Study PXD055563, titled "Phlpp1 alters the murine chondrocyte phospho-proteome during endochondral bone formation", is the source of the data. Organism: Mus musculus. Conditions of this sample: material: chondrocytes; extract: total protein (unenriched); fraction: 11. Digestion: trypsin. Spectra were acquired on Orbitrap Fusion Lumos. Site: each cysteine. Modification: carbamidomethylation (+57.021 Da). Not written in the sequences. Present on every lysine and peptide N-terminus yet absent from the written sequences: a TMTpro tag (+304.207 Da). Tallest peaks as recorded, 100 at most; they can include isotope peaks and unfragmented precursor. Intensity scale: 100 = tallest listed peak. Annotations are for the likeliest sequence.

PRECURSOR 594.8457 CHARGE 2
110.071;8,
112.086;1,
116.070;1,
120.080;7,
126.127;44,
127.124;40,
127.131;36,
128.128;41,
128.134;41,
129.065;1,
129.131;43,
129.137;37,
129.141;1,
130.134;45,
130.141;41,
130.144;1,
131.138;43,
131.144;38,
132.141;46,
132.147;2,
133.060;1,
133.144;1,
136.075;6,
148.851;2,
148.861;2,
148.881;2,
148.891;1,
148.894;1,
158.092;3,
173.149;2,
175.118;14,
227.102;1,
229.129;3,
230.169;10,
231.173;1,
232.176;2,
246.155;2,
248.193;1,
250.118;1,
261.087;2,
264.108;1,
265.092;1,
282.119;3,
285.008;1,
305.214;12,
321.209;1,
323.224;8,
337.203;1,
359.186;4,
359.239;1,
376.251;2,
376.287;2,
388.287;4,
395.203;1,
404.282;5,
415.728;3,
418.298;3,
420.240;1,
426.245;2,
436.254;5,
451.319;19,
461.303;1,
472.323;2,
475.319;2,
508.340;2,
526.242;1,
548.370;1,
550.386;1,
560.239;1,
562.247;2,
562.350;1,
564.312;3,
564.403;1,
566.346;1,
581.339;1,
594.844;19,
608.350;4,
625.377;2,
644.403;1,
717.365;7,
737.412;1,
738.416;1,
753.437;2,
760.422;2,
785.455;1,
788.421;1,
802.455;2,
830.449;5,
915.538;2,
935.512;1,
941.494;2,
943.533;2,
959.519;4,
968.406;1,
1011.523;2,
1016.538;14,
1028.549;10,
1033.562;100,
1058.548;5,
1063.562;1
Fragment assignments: 175.118 -> y1 +R, 246.155 -> y2 +A, 359.239 -> y3 +I, 472.323 -> y4 +L, 625.377 -> y5 +H[Oxidation], 753.437 -> y6 +Q, 436.254 -> b1 +M, 564.312 -> b2 +Q, 717.365 -> b3 +H[Oxidation], 830.449 -> b4 +L, 415.728 -> b4^2, 943.533 -> b5 +I, 158.092 -> y1-NH3, 229.129 -> y2-NH3, 608.350 -> y5-NH3, 802.455 -> a4, 915.538 -> a5, 594.844 -> parent^2, 110.071 -> H immonium, 112.086 -> R-NH3 immonium, 305.214 -> tag ion, 126.127 -> tag reporter, 127.124 -> tag reporter, 127.131 -> tag reporter, 128.128 -> tag reporter, 128.134 -> tag reporter, 129.131 -> tag reporter, 129.137 -> tag reporter, 129.141 -> tag reporter, 130.134 -> tag reporter, 130.141 -> tag reporter, 130.144 -> tag reporter, 131.138 -> tag reporter, 131.144 -> tag reporter, 132.141 -> tag reporter, 132.147 -> tag reporter, 133.144 -> tag reporter
Potential peptides:
- MQH[Oxidation]LIAR, very likely, 90%
Modifications: oxidation on H3
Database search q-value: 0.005
Protein: Pyruvate kinase PKM (Pkm, P52480)
Protein positions: 377-383
Taxon: Mus musculus
Precursor neutral mass: 1187.677 Da